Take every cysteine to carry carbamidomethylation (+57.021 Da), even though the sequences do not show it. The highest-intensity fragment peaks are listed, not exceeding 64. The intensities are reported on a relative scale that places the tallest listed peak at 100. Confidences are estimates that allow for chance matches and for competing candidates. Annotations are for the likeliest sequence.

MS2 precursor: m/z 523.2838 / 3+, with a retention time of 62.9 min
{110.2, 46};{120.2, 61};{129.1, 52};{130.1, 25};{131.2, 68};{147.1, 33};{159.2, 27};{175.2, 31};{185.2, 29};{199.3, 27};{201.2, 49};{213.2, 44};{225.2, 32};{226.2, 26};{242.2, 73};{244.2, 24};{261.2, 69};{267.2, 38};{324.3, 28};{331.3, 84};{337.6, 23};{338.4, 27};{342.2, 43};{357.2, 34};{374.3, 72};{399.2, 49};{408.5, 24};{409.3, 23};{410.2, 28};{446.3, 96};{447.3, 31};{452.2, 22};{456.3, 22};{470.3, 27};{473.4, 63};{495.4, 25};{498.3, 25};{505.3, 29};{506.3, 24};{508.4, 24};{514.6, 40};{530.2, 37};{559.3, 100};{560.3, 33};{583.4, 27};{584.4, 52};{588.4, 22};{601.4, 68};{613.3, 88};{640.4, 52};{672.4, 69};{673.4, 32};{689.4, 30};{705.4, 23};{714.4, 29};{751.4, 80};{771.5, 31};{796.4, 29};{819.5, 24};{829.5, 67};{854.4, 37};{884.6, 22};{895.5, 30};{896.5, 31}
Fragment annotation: y_1 at 175.2 | y_3 at 331.3 | y_4 at 446.3 | y_5 at 559.3 | y_6 at 672.4 | y_7 at 771.5 | y_8 at 884.6 | y_13++ at 705.4 | b_2 at 159.2 | b_8++ at 399.2 | b_9 at 896.5 | b_10++ at 505.3 | a_2 at 131.2 | imm(H) at 110.2 | y_4 isotope at 447.3 | y_5 isotope at 560.3 | y_6 isotope at 673.4
Call: GTN[+0.9840]SSHVLVLIDGVR - probable, 85%
Mods: deamidation on N3
Elemental formula: C67H114N20O23
Calculated mass: 1566.8366 Da
Mass error: -4.5 ppm
Share of listed intensity explained: 30%
Precursor neutral mass: 1566.830 Da

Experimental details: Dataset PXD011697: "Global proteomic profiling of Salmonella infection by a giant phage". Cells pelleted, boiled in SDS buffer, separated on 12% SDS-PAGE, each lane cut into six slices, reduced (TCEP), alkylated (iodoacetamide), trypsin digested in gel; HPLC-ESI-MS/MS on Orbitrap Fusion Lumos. Sample details: organism: Salmonella enterica serovar Typhimurium; material: cells; medium: M9CA medium with glucose. Enzyme: trypsin. Spectrometer: Orbitrap Fusion Lumos. Fragment tolerance: 0.5 m/z.